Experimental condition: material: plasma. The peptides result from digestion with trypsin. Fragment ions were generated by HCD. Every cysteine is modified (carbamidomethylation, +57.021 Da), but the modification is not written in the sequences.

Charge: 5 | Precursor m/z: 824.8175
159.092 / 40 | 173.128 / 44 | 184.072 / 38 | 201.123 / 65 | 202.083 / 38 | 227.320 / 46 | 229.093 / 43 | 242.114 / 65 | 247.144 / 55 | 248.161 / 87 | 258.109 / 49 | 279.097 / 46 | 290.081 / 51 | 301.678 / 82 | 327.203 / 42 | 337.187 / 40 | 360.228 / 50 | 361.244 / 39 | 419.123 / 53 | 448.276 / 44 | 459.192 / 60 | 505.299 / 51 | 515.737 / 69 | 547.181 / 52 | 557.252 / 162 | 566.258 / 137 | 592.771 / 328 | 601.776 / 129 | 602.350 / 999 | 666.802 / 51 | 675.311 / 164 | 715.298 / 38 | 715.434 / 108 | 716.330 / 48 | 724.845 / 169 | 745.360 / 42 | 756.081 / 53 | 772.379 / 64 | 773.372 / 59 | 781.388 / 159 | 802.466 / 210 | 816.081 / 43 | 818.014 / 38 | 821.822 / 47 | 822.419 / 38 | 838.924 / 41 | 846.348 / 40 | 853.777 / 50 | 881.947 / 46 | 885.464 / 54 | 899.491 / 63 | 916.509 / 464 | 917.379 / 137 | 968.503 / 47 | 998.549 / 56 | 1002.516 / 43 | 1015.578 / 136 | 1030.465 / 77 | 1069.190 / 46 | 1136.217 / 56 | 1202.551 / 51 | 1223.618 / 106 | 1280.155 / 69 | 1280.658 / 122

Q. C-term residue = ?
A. Lysine, written K.

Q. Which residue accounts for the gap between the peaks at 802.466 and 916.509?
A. A residue mass of 114.043, that of asparagine (N), matches the observed gap of 114.043.

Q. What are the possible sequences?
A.
1. NNNEKDMALTAFVLISLQEAKDICEEQVNSLPGSITK (confident, 99%)

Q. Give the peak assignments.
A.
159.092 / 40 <unknown> | 173.128 / 44 <int(IS-CO)> | 184.072 / 38 <int(NS-H2O)> | 201.123 / 65 <int(IS)> | 202.083 / 38 <int(NS)> | 227.320 / 46 <unknown> | 229.093 / 43 <b2> | 242.114 / 65 <int(PGS)> | 247.144 / 55 <int(FV)> | 248.161 / 87 <y2> | 258.109 / 49 <int(QE)> | 279.097 / 46 <unknown> | 290.081 / 51 <int(CE)> | 301.678 / 82 <y6++> | 327.203 / 42 <unknown> | 337.187 / 40 <unknown> | 360.228 / 50 <int(FVL)> | 361.244 / 39 <y3> | 419.123 / 53 <int(CEE)> | 448.276 / 44 <y4> | 459.192 / 60 <b8++> | 505.299 / 51 <y5> | 515.737 / 69 <b9++> | 547.181 / 52 <int(CEEQ)> | 557.252 / 162 <b10-H2O++> | 566.258 / 137 <b10++> | 592.771 / 328 <b11-H2O++> | 601.776 / 129 <b11++> | 602.350 / 999 <y6> | 666.802 / 51 <b12-NH3++> | 675.311 / 164 <b12++> | 715.298 / 38 <b6> | 715.434 / 108 <y7> | 716.330 / 48 <b13-NH3++> | 724.845 / 169 <b13++> | 745.360 / 42 <unknown> | 756.081 / 53 <unknown> | 772.379 / 64 <b14-H2O++> | 773.372 / 59 <unknown> | 781.388 / 159 <b14++> | 802.466 / 210 <y8> | 816.081 / 43 <b22+++> | 818.014 / 38 <unknown> | 821.822 / 47 <unknown> | 822.419 / 38 <unknown> | 838.924 / 41 <unknown> | 846.348 / 40 <b7> | 853.777 / 50 <b23+++> | 881.947 / 46 <unknown> | 885.464 / 54 <unknown> | 899.491 / 63 <y9-NH3> | 916.509 / 464 <y9> | 917.379 / 137 <b8> | 968.503 / 47 <unknown> | 998.549 / 56 <y10-NH3> | 1002.516 / 43 <unknown> | 1015.578 / 136 <y10> | 1030.465 / 77 <b9> | 1069.190 / 46 <unknown> | 1136.217 / 56 <unknown> | 1202.551 / 51 <b11> | 1223.618 / 106 <b22++> | 1280.155 / 69 <b23++> | 1280.658 / 122 <b23++ iso1>

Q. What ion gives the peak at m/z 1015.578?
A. For m/z 1015.578, the assignment is y10: the last 10 residues (VNSLPGSITK), charge 1+.